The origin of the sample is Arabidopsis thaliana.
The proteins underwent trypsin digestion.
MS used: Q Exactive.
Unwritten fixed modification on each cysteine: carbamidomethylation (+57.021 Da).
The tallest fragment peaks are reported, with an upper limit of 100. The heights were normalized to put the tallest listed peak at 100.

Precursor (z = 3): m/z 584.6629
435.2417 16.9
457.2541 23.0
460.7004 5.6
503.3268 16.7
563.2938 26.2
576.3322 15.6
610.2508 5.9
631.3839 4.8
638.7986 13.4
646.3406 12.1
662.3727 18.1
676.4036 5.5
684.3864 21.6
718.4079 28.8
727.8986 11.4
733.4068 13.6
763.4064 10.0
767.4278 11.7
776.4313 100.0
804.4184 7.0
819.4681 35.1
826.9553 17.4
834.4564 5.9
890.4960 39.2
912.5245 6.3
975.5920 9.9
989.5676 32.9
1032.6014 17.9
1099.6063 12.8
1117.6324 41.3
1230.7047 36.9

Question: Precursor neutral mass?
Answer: With 1.00728 as the proton mass, (m/z − 1.00728) × 3 = 1750.967 Da.

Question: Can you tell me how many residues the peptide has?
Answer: 17 amino acid residues.

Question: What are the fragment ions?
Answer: [(503.3268, "y5"), (631.3839, "y6"), (718.4079, "y7"), (819.4681, "y8"), (890.4960, "y9"), (989.5676, "y10"), (1117.6324, "y11"), (1230.7047, "y12"), (684.3864, "y13++"), (727.8986, "y14++"), (776.4313, "y15++"), (826.9553, "y16++"), (763.4064, "b7"), (1099.6063, "y11-H2O"), (767.4278, "y15-H2O++"), (563.2938, "int(PSHLQ)")]

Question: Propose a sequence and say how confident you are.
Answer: {"VTPSHLQVATSQGLSVK": "99%"}

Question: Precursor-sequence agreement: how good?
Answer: By calculation the m/z is 584.6599, which means an error of +5.2 ppm.

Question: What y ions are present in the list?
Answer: y5, y6, y7, y8, y9, y10, y11, y12, y13, y14, y15 and y16.

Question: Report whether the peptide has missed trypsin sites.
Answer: Missed cleavages: none.

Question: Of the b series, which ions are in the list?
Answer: b7.